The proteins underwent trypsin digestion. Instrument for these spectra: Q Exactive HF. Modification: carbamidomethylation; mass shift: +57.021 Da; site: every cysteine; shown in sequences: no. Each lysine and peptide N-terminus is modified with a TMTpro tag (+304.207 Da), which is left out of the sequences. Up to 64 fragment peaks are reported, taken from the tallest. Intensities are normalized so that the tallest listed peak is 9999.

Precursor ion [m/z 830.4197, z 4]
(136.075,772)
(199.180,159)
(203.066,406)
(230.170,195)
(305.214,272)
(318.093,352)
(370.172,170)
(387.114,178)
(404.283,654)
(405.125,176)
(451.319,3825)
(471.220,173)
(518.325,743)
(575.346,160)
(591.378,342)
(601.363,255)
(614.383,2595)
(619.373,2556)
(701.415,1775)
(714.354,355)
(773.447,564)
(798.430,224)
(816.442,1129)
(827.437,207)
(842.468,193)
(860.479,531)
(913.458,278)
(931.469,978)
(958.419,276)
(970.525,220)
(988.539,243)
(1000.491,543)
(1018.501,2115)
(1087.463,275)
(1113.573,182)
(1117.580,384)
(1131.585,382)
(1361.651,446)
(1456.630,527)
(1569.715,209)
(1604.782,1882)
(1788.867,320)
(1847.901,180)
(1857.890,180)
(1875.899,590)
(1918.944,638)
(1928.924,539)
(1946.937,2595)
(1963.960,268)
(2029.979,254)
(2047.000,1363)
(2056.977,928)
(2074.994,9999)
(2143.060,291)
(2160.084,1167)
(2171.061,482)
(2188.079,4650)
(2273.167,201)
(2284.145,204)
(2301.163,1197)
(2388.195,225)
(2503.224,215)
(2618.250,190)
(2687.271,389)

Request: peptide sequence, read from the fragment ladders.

The precursor sits at m/z 830.4197 with charge 4+, so the neutral mass is 3317.650 Da.

y series, reading in from the C-terminus, initial value water plus a proton (19.018):
y1 451.319: +432.301 = K(+304.21)
y2 614.383: +163.064 = Y
y3 701.415: +87.032 = S
y4 816.442: +115.027 = D
y5 931.469: +115.027 = D
y6 1018.501: +87.032 = S
y7 1131.585: +113.084 = L/I
From the end of the y ladder to the whole peptide (MH+): 2187.07 = an unassigned stretch

b ladder as read from the N-terminus, with a proton (1.007) as the base:
b1 404.283: +403.276 = V with the terminal +304.21
b2 518.325: +114.042 = N
b3 619.373: +101.048 = T
b5 773.447: +154.074 = possibly G + P (order not shown)
b6 860.479: +87.032 = S
b7 988.539: +128.060 = Q
b8 1117.580: +129.041 = E
b10 1361.651: +244.071 = possibly D + E, or M(+15.99) + P (order not shown)
b12 1604.782: +243.131 = possibly R + S (order not shown)
b14 1788.867: +184.085 = possibly P + S (order not shown)
b15 1875.899: +87.032 = S
b16 1946.937: +71.038 = A
b17 2074.994: +128.057 = Q
b18 2188.079: +113.085 = L/I
b19 2301.163: +113.084 = L/I
b20 2388.195: +87.032 = S
b21 2503.224: +115.029 = D
b22 2618.250: +115.026 = D
The last b ion falls 682.40 short of MH+ minus water, which corresponds to an unassigned stretch

Putting the steps together: VNT(154.074 Da)SQE(244.071 Da)(243.131 Da)(184.085 Da)SAQLLSDDSYK. This is not a full sequence. Each L may be isoleucine.

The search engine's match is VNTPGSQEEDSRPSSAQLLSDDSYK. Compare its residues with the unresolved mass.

154.074: PG, 154.074 by calculation
244.071: ED, 244.070 by calculation
243.131: SR, 243.133 by calculation
184.085: PS, 184.085 by calculation
The peptide's calculated mass is 3317.651 Da.

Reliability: 0.99
Interpreted peaks:
- 2074.994: b17
- 2188.079: b18
- 451.319: y1
- 614.383: y2
- 1946.937: b16
- 619.373: b3
- 1018.501: y6
- 1604.782: b12
- 701.415: y3
- 2047.000: a17
- 2301.163: b19
- 2160.084: a18
- 816.442: y4
- 931.469: y5
- 2056.977: b17-H2O
- 136.075: Y immonium
- 518.325: b2
- 404.283: b1
- 1918.944: a16
- 1875.899: b15
- 773.447: b5
- 1000.491: y6-H2O
- 1928.924: b16-H2O
- 860.479: b6
- 2171.061: b18-NH3
- 1361.651: b10
- 203.066: int DS
- 2687.271: b23-H2O
- 1117.580: b8
- 1131.585: y7
- 318.093: int SDD
- 591.378: a3
- 1788.867: b14
- 913.458: y5-H2O
- 305.214: intact tag
- 601.363: b3-H2O
- 988.539: b7
- 2388.195: b20
- 798.430: y4-H2O
- 970.525: b7-H2O
- 2503.224: b21
- 2284.145: b19-NH3
- 2273.167: a19
- 842.468: b6-H2O
- 2618.250: b22
- 1113.573: y7-H2O
- 1857.890: b15-H2O
- 1847.901: a15
- 405.125: int SDDS
- 471.220: int PSSAQ
- 370.172: int NTPG